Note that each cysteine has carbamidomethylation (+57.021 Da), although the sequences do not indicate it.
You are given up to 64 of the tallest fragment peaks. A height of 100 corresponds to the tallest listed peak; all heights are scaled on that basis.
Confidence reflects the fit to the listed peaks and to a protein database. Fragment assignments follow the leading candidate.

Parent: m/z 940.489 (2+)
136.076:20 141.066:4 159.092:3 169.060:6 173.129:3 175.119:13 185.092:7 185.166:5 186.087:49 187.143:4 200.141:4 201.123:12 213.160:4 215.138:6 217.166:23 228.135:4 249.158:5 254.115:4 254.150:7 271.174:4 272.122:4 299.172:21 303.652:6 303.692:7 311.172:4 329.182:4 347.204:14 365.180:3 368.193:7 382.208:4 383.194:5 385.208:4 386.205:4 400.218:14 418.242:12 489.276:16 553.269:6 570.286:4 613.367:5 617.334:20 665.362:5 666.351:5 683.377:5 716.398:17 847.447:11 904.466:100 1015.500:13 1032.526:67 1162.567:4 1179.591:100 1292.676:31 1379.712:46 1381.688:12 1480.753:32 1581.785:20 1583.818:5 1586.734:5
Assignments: 1179.591 is y11 | 904.466 is y9 | 1032.526 is y10 | 186.087 is b2 | 1379.712 is y13 | 1480.753 is y14 | 1292.676 is y12 | 299.172 is b3 | 617.334 is y6 | 1581.785 is y15 | 716.398 is y7 | 489.276 is y5 | 400.218 is b4 | 347.204 is y3 | 175.119 is y1 | 1015.500 is y10-NH3 | 418.242 is y4 | 201.123 is int SL | 847.447 is y8 | 215.138 is int IT | 169.060 is b2-NH3 | 383.194 is b4-NH3 | 683.377 is b7-H2O | 311.172 is int NIT-H2O | 1162.567 is y11-NH3 | 570.286 is b6-H2O | 187.143 is int IT-CO | 228.135 is int NI | 382.208 is b4-H2O | 329.182 is int NIT | 200.141 is int NI-CO | 271.174 is a3 | 173.129 is int SL-CO
ID: ANITTSLFQGMVQAAATR - 99%
Calculated mass: 1878.9622 Da | Backbone bonds with an ion: 15 of 17 | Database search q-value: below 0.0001 | Protein: DAK2 domain-containing protein (IGS65_006665, A0AAX1K0X4) | Protein positions: 2-19 | Precursor neutral mass: 1878.963 Da | Order not fixed by the main ion series: A1-N2, A16-T17

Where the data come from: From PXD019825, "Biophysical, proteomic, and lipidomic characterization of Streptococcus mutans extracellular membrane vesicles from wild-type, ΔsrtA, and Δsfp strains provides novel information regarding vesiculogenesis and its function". This sample is of Streptococcus mutans serotype C origin. Sample details: material: cytoplasmic membrane; medium: Terleckyj defined medium; genotype: wild type. Enzymatic digestion was performed using trypsin. Spectra were acquired on Q Exactive HF.